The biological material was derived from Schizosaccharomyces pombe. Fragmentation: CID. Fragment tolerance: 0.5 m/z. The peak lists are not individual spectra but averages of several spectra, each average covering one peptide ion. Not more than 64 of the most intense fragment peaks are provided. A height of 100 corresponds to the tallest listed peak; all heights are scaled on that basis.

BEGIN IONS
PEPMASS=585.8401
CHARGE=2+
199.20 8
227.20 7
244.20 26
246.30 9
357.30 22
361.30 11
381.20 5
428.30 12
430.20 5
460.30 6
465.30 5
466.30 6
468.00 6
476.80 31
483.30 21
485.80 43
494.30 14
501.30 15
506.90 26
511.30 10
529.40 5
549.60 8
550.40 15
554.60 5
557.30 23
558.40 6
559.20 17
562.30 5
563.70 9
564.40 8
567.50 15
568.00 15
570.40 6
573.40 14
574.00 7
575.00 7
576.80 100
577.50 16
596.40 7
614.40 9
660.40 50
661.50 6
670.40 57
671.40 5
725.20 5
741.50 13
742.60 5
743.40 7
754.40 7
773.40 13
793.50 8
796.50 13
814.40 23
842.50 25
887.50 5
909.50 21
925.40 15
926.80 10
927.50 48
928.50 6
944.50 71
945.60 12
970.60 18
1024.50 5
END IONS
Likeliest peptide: SIQTALEALPK - confident
PTMs: none | Molecular formula: C52H91N13O17 | Share of listed intensity explained: 55% | Cleavages seen: 9 of 10 | Protein: Uncharacterized protein C18B11.06 (SPAC18B11.06, Q09713) | Residues: 7-17 | Organism: Schizosaccharomyces pombe | Order taken from the database: S1-I2
Fragment matches: {"y2-NH3": 227.20, "y2": 244.20, "y3": 357.30, "y4": 428.30, "b4": 430.20, "y9-H2O(2+)": 476.80, "b5-H2O": 483.30, "y9(2+)": 485.80, "b5": 501.30, "y5": 557.30, "y5 isotope": 558.40, "prec-H2O(2+)": 576.80, "b6-H2O": 596.40, "b6": 614.40, "y6": 670.40, "y6 isotope": 671.40, "y7": 741.50, "y7 isotope": 742.60, "b7": 743.40, "b8-H2O": 796.50, "b8": 814.40, "y8": 842.50, "b9-H2O": 909.50, "b9": 927.50, "b9 isotope": 928.50, "y9": 970.60, "b10": 1024.50}